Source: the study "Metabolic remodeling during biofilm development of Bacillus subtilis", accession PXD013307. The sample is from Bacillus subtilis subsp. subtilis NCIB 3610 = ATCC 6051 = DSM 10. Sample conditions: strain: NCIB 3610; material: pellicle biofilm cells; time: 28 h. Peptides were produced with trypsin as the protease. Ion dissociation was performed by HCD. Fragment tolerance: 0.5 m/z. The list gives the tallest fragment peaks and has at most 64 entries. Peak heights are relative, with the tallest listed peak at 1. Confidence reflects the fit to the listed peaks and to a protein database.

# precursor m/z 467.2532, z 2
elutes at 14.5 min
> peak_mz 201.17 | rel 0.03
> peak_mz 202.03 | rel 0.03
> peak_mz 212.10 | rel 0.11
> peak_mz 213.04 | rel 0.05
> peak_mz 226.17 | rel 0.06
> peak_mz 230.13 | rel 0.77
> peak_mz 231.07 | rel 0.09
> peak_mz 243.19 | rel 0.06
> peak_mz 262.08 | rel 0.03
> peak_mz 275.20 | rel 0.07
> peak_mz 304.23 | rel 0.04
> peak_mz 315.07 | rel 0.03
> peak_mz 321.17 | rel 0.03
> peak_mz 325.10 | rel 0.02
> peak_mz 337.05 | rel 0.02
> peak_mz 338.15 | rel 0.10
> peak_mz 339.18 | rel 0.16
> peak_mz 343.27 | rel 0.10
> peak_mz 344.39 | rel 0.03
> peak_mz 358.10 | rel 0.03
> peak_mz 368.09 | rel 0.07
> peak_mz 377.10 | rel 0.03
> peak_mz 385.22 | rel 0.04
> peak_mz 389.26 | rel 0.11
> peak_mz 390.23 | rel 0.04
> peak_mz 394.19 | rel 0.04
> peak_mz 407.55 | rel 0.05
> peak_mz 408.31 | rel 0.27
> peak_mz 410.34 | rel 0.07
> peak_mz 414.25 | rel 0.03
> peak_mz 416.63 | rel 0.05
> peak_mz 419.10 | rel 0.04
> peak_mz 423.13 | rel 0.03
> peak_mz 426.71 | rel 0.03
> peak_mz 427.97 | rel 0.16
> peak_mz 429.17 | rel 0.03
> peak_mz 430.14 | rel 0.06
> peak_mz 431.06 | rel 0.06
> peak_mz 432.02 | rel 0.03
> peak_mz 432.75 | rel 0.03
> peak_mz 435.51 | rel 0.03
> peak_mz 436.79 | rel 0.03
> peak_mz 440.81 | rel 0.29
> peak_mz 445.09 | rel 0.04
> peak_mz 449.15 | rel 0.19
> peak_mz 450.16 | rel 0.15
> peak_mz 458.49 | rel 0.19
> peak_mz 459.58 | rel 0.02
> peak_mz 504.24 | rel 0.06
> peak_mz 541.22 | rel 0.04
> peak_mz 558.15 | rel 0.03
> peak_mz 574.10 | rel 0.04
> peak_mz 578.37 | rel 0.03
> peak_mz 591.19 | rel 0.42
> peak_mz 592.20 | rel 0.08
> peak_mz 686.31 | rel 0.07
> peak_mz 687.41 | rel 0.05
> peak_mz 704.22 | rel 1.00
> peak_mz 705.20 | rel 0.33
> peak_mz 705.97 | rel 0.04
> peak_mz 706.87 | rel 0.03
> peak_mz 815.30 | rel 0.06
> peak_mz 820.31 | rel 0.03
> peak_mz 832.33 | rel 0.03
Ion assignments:
- 275.20: y2 +KK
- 389.26: y3 +N
- 504.24: y4 +D
- 591.19: y5 +S
- 704.22: y6 +L
- 230.13: b2 +TQ
- 343.27: b3 +L
- 430.14: b4 +S
- 686.31: y6-H2O
- 212.10: b2-H2O
- 325.10: b3-H2O
- 202.03: a2
- 458.49: precursor-H2O^2
- 390.23: y3 13C
- 592.20: y5 13C
- 705.20: y6 13C
ID: TQLSDNKK
Conf.: near certain
Mods: none
Theoretical neutral mass: 932.4927 Da
Error: -0.9 ppm
Matched intensity: 54%
Bonds covered: 5 of 7
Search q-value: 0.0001
Organism: Bacillus subtilis
Neutral mass: 932.492 Da